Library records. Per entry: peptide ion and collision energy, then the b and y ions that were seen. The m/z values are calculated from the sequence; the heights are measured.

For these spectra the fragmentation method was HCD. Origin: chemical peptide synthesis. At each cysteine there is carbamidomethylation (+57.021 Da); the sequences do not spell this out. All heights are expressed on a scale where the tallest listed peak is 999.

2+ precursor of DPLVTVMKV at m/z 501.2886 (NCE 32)
326.171 [999] "b3"
577.338 [959] "y5"
246.181 [669] "y2"
676.406 [649] "y6"
213.087 [639] "b2"
377.222 [529] "y3"
789.490 [340] "y7"
425.239 [220] "b4"
476.290 [190] "y4"
443.775 [170] "y8++"
118.086 [120] "y1"
526.287 [100] "b5"
625.356 [60] "b6"
756.396 [30] "b7"
884.491 [20] "b8"

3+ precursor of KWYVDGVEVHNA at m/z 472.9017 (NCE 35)
341.157 [999] "y3"
569.268 [817] "y5"
478.245 [467] "b3"
440.225 [428] "y4"
577.313 [389] "b4"
749.362 [389] "b6"
204.098 [104] "y2"
315.182 [104] "b2"
692.340 [104] "b5"
725.358 [78] "y7"
489.240 [65] "b8++"
848.430 [65] "b7"
668.336 [52] "y6"
346.674 [39] "b5++"
334.672 [26] "y6++"
607.304 [26] "b10++"
840.385 [26] "y8"
285.138 [13] "y5++"

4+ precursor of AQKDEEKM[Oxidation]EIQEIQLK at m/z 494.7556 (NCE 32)
553.245 [999] "b9++"
630.382 [949] "y5"
501.340 [689] "y4"
200.103 [589] "b2"
260.197 [529] "y2"
388.255 [420] "y3"
758.441 [410] "y6"
147.113 [320] "y1"
609.787 [300] "b10++"
701.310 [140] "b6"
829.405 [130] "b7"
443.225 [120] "b4"
488.724 [120] "b8++"
369.166 [110] "b9+++"
572.267 [110] "b5"
673.816 [60] "b11++"
738.338 [50] "b12++"
251.173 [40] "y4++"
328.198 [40] "b3"
351.159 [30] "b6++"
415.206 [30] "b7++"
379.724 [20] "y6++"
406.861 [20] "b10+++"
592.973 [20] "y14+++"
824.909 [20] "y13++"
1105.483 [20] "b9"
286.637 [10] "b5++"
449.547 [10] "b11+++"
976.440 [10] "b8"

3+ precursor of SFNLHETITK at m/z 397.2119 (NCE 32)
364.701 [999] "y6++"
248.160 [859] "y2"
728.394 [839] "y6"
147.113 [719] "y1"
591.335 [589] "y5"
462.292 [380] "y4"
478.264 [370] "y8++"
421.243 [300] "y7++"
235.108 [230] "b2"
551.798 [140] "y9++"
361.245 [130] "y3"
841.478 [110] "y7"
349.151 [40] "b3"
829.384 [30] "b7"

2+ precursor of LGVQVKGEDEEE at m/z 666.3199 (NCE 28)
148.060 [999] "y1"
1055.537 [804] "b10"
592.793 [666] "b11++"
934.400 [586] "y8"
835.332 [551] "y7"
1184.579 [551] "b11"
398.240 [471] "b4"
497.308 [413] "b5"
1218.548 [413] "y11"
277.103 [402] "y2"
1062.459 [390] "y9"
528.272 [356] "b10++"
270.181 [333] "b3"
171.113 [276] "b2"
811.467 [230] "b8"
581.267 [195] "y10++"
463.751 [115] "b9++"

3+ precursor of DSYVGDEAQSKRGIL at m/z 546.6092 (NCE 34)
587.315 [999] "y11++"
636.849 [599] "y12++"
673.436 [300] "y6"
501.291 [230] "y9++"
801.494 [200] "y7"
872.531 [150] "y8"
718.381 [130] "y13++"
203.066 [120] "b2"
436.769 [120] "y8++"
1173.622 [120] "y11"
558.804 [110] "y10++"
366.130 [80] "b3"
586.404 [80] "y5"
458.309 [60] "y4"
1001.574 [40] "y9"
132.102 [30] "y1"
401.251 [30] "y7++"
1116.601 [30] "y10"
245.186 [20] "y2"

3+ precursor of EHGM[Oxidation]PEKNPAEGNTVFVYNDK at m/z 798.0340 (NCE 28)
785.383 [999] "y6"
267.109 [645] "b2"
1156.563 [562] "y10"
539.246 [531] "y4"
884.451 [468] "y7"
961.468 [437] "y17++"
727.352 [416] "y13++"
1285.606 [364] "y11"
1063.497 [354] "y19++"
638.314 [323] "y5"
618.769 [312] "b11++"
471.166 [291] "b4"
376.183 [250] "y3"
985.499 [250] "y8"
554.248 [219] "b10++"
754.825 [219] "b14++"
804.360 [156] "b15++"
704.302 [146] "b13++"
1099.542 [146] "y9"
324.130 [135] "b3"
877.894 [125] "b16++"
262.140 [114] "y2"
1453.696 [114] "y13"
647.280 [104] "b12++"
848.420 [83] "y15++"
147.113 [73] "y1"
470.203 [73] "b8++"
825.356 [73] "b7"
927.428 [73] "b17++"
939.399 [73] "b8"
518.729 [62] "b9++"
784.373 [62] "y14++"
697.261 [52] "b6"
1034.986 [52] "y18++"
1356.643 [52] "y12"
1293.553 [31] "b12"
413.182 [21] "b7++"

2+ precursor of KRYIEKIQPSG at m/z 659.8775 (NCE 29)
260.124 [999] "y3"
1059.631 [759] "b8"
530.319 [390] "b8++"
931.572 [230] "b7"
622.362 [150] "b10++"
818.488 [130] "b6"
578.846 [120] "b9++"
163.071 [100] "y2"
388.183 [80] "y4"
690.393 [80] "b5"
466.290 [50] "b7++"
285.203 [30] "b2"
561.351 [30] "b4"
595.830 [30] "y10++"
629.362 [30] "y6"
1034.552 [30] "y9"
409.748 [20] "b6++"

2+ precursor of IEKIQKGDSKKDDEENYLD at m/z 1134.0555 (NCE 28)
1067.537 [999] "b18++"
1010.995 [500] "b17++"
929.463 [200] "b16++"
912.515 [170] "b8"
1012.992 [170] "y17++"
484.313 [110] "b4"
1355.596 [110] "y11"
612.372 [100] "b5"
371.229 [70] "b3"
740.466 [70] "b6"
1485.791 [70] "b13"
872.442 [50] "b15++"
1127.642 [50] "b10"
1370.764 [50] "b12"
1527.645 [50] "y13"
948.945 [40] "y16++"
1140.469 [40] "y9"
1255.737 [40] "b11"
1655.740 [40] "y14"

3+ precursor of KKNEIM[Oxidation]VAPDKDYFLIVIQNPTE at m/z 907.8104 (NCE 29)
346.161 [999] "y3"
1011.042 [460] "b17++"
961.508 [400] "b16++"
904.966 [280] "b15++"
460.204 [260] "y4"
930.508 [210] "b8"
249.108 [200] "y2"
1067.584 [190] "b18++"
1188.635 [130] "b20++"
129.102 [120] "b2++"
1131.614 [110] "b19++"
148.060 [90] "y1"
859.471 [90] "b7"
588.262 [60] "y5"
613.367 [60] "b5"
848.424 [60] "b14++"
896.462 [60] "y15++"
465.758 [40] "b8++"
693.358 [40] "b12++"
701.346 [40] "y6"
760.402 [40] "b6"
800.415 [40] "y7"
1142.587 [40] "b10"
257.197 [20] "b2"
500.283 [20] "b4"
635.845 [20] "b11++"
774.890 [20] "b13++"